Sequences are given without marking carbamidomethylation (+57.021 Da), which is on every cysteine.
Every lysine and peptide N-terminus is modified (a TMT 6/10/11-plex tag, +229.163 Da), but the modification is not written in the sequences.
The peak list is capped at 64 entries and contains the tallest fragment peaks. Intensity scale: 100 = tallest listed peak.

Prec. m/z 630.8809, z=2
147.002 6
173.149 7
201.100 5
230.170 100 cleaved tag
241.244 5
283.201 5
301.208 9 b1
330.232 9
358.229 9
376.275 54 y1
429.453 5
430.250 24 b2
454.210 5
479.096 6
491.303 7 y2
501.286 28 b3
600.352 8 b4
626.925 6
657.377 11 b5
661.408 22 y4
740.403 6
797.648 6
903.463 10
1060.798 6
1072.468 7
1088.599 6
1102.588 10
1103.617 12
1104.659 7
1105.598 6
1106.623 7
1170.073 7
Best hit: AEAVGIDK
Confidence in the match: near certain
Error: -1.5 ppm | Share of listed intensity explained: 62% | Source protein: Fibroblast growth factor receptor 2 (FGFR2, P21802) | Species: Homo sapiens | Measured neutral mass: 1259.747 Da | Specificity: one end was not made by the enzyme

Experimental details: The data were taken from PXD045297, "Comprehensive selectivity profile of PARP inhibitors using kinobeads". Sampled organism(s): Homo sapiens. Digestion enzyme: trypsin.